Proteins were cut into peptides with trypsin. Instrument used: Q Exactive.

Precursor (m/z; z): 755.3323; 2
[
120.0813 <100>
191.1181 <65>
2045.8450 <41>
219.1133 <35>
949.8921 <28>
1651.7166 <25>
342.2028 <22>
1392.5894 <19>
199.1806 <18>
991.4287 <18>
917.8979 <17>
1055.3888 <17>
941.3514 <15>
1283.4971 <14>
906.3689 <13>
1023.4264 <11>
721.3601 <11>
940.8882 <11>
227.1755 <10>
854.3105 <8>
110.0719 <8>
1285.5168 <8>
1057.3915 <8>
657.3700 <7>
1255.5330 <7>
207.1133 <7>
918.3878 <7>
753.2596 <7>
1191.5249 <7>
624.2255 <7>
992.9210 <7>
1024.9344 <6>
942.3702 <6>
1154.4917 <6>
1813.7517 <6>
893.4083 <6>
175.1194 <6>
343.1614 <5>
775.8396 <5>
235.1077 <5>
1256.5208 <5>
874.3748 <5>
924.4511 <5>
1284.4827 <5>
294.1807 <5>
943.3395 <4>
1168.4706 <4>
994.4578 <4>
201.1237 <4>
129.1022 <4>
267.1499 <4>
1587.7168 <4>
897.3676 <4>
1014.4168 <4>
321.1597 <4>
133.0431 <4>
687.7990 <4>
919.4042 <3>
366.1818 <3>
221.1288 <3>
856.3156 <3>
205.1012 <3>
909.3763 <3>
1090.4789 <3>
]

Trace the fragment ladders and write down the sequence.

At charge 2+, a precursor m/z of 755.3323 gives a neutral mass of 1508.650 Da.

The y ladder begins at 19.018 (water plus a proton) and is read from the C-terminus:
y1 175.1194: +156.1016 = R
y? 624.2255: +449.1061 = unidentified residues
y? 753.2596: +129.0341 = E
y? 854.3105: +101.0509 = T
y? 941.3514: +87.0409 = S
y? 1055.3888: +114.0374 = N
y? 1168.4706: +113.0818 = L/I
y? 1283.4971: +115.0265 = D
From the last y ion up to MH+: 226.16 = tentatively L/I + L/I

b-ion series, N-terminus onward, starting at 1.007 (a proton):
b2 227.1755: +226.1682 = tentatively L/I + L/I
b3 342.2028: +115.0273 = D

Result: <226.1682>DLNSTE<449.1061>R, incomplete where a mass is shown. Mass does not tell L from I, so L stands for either.

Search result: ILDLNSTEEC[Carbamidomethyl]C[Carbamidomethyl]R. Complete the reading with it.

226.1682: IL, 226.168 by calculation
449.1061: EC[Carbamidomethyl]C[Carbamidomethyl], 449.104 by calculation
Its calculated mass is 1508.660 Da, and the precursor gives 1508.650.

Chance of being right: 90%
Peak labels:
| m/z | ion |
|---|---|
| 175.1194 | y1 |
| 624.2255 | y4 |
| 753.2596 | y5 |
| 854.3105 | y6 |
| 941.3514 | y7 |
| 1055.3888 | y8 |
| 1168.4706 | y9 |
| 1283.4971 | y10 |
| 227.1755 | b2 |
| 342.2028 | b3 |
| 199.1806 | a2 |
| 133.0431 | immonium C(cam) |
Another precursor seems to contribute: AFFSC[Carbamidomethyl]TSAHTC[Carbamidomethyl]TGDGTAM[Oxidation]VAR/3 at m/z 755.33, with b2 219.1133, b3 366.1818, y10 994.4578, y11 1154.4917, y12 1255.5330, y16 1651.7166, y19 2045.8450